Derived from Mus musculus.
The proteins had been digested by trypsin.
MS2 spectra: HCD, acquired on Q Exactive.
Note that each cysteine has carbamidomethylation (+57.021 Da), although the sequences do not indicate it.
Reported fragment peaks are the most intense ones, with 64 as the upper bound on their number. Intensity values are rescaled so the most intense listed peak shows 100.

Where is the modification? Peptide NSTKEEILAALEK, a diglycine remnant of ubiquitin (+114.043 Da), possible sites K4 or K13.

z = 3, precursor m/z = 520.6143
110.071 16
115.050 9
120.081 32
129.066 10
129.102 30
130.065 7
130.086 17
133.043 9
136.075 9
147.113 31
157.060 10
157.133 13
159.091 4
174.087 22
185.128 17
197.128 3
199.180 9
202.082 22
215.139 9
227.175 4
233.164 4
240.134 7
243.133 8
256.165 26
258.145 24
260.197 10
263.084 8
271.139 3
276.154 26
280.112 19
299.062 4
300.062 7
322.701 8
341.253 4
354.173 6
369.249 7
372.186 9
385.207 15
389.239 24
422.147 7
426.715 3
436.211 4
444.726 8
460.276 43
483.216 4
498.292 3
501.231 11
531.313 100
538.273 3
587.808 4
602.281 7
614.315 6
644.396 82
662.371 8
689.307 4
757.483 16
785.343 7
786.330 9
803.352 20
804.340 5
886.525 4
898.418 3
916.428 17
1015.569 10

Compatible with y4 at 460.276, y5 at 531.313 and y6 at 644.396: K4. Not compatible: K13. The site of modification is K4; the peptide is NSTK(gg)EEILAALEK.

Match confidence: confident, 99%
Assigned peaks:
| m/z | ion |
|---|---|
| 129.102 | y1-H2O |
| 130.086 | y1-NH3 |
| 147.113 | y1 |
| 157.133 | internal LA-CO |
| 174.087 | a2 |
| 185.128 | internal LA |
| 199.180 | internal IL-CO |
| 202.082 | b2 |
| 215.139 | internal EI-CO |
| 227.175 | internal IL |
| 243.133 | internal EI |
| 256.165 | internal LAA |
| 258.145 | y2-H2O |
| 276.154 | y2 |
| 322.701 | y6++ |
| 369.249 | internal ILAA |
| 372.186 | internal K(gg)E |
| 385.207 | internal AALE |
| 389.239 | y3 |
| 460.276 | y4 |
| 483.216 | internal K(gg)EE-H2O |
| 501.231 | internal K(gg)EE |
| 531.313 | y5 |
| 602.281 | internal TK(gg)EE |
| 614.315 | internal K(gg)EEI |
| 644.396 | y6 |
| 757.483 | y7 |
| 785.343 | b6-H2O |
| 786.330 | b6-NH3 |
| 803.352 | b6 |
| 886.525 | y8 |
| 898.418 | b7-H2O |
| 916.428 | b7 |
| 1015.569 | y9 |